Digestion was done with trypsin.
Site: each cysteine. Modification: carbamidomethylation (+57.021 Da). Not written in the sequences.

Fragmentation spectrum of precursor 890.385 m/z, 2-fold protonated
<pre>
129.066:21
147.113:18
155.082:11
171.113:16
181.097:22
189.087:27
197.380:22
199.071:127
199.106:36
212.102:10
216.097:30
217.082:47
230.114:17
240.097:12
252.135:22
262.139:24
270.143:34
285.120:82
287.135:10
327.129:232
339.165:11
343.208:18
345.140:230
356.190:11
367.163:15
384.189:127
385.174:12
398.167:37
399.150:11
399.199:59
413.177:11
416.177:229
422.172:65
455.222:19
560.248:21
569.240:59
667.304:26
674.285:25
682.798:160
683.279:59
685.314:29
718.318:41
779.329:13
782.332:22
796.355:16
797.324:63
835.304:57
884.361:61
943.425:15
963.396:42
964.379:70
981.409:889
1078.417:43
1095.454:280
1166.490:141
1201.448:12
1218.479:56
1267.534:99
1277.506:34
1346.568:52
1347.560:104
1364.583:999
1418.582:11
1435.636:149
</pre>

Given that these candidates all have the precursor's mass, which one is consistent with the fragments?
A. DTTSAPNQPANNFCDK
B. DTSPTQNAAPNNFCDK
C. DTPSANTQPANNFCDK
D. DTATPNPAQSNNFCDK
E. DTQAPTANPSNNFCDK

Answer: E
b and y ions that find a matching peak: 8 for A, 8 for B, 8 for C, 9 for D and 19 for E.

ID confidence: 99%
Fragment assignments: y1 147.113 | PT-CO internal 171.113 | PT-H2O internal 181.097 | a2 189.087 | b2-H2O 199.071 | PT internal 199.106 | NP internal 212.102 | b2 217.082 | TQ internal 230.114 | APT-H2O internal 252.135 | y2 262.139 | APT internal 270.143 | TAN internal 287.135 | b3-H2O 327.129 | b3 345.140 | PTAN internal 384.189 | b4-H2O 398.167 | b4-NH3 399.150 | NPSN internal 413.177 | b4 416.177 | y3 422.172 | PSNNF internal 560.248 | y4 569.240 | b7-H2O 667.304 | y12-NH3²⁺ 674.285 | y12²⁺ 682.798 | y5 683.279 | b7 685.314 | y13²⁺ 718.318 | y6 797.324 | y7 884.361 | y8-H2O 963.396 | y8-NH3 964.379 | y8 981.409 | y9-NH3 1078.417 | y9 1095.454 | y10 1166.490 | y11 1267.534 | y12-H2O 1346.568 | y12-NH3 1347.560 | y12 1364.583 | y13 1435.636